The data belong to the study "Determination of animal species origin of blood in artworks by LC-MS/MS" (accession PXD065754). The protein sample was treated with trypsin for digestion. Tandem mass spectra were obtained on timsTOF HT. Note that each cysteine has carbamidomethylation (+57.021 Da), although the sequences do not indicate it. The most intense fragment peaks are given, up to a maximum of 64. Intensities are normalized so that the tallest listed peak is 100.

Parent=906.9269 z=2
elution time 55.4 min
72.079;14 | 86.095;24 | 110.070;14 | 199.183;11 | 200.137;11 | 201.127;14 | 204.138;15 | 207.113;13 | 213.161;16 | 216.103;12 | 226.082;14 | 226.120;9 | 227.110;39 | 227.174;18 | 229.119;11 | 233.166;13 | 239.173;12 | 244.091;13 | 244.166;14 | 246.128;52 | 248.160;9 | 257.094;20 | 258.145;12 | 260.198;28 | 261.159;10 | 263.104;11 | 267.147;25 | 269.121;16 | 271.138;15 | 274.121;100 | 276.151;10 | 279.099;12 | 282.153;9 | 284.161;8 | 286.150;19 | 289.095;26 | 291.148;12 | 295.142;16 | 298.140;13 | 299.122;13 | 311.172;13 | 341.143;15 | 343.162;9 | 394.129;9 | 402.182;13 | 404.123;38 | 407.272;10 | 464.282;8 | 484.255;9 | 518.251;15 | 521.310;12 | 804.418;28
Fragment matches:
  260.198 y2 +LK
  407.272 y3 +F
  464.282 y4 +G
  521.310 y5 +G
  804.418 y8 +GPE
  274.121 b2 +LC
  402.182 b3 +Q
  246.128 a2
  226.082 int. EGG-H2O
  244.091 int. EGG
  394.129 int. DYD
  404.123 int. CQD
  86.095 immonium L/I
Match: LCQDYDTIGPEGGFLK (high)
Mass error: -0.4 ppm; Backbone bonds with an ion: 7 of 15; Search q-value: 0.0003; Order taken from the database: L1-C2, D4-I8, G9-E11, L15-K16